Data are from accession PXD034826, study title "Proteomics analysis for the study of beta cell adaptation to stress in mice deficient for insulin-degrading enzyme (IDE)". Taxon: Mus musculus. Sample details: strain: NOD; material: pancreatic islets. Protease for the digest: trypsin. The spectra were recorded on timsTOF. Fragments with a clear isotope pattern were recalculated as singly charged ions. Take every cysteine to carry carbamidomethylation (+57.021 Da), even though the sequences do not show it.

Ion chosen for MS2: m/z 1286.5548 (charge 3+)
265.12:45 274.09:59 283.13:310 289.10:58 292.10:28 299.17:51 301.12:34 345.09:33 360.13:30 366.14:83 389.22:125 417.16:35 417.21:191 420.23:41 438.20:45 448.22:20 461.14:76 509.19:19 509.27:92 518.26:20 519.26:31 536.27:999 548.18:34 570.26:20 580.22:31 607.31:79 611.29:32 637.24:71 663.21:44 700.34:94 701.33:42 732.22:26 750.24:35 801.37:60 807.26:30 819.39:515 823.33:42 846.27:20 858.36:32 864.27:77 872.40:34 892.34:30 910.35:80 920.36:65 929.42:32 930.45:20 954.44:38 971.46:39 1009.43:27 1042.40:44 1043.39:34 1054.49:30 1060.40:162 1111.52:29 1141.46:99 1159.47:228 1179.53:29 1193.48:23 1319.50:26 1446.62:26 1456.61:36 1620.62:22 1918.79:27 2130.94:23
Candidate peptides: {"DSCQGDSGGPVVCNGELQGIVSWGYGCAQPDAPGVYT": "90%"}
Calculated monoisotopic mass: 3856.6403 Da
Mass error: +0.6 ppm
Share of listed intensity explained: 71%
Bond coverage: 12 of 36
Taxon: Mus musculus
Measured neutral mass: 3856.643 Da
Order not shown by the fragments: D1-G5, P10-V11, N14-Q29, P30-D31, P33-V35, Y36-T37
Labelled peaks: 283.13 [y2], 536.27 [y5], 607.31 [y6], 819.39 [y8], 548.18 [b5], 663.21 [b6], 750.24 [b7], 807.26 [b8], 864.27 [b9], 1060.40 [b11], 1159.47 [b12], 1319.50 [b13], 265.12 [y2-H2O], 518.26 [y5-H2O], 801.37 [y8-H2O], 929.42 [y9-H2O], 345.09 [b3-H2O], 732.22 [b7-H2O], 846.27 [b9-H2O], 1042.40 [b11-H2O], 1043.39 [b11-NH3], 1141.46 [b12-H2O], 289.10 [internal-CQ], 299.17 [internal-LQG], 301.12 [internal-QGD], 360.13 [internal-CAQ], 417.16 [internal-GCAQ], 417.21 [internal-PGVY], 438.20 [internal-PDAPG], 461.14 [internal-CQGD]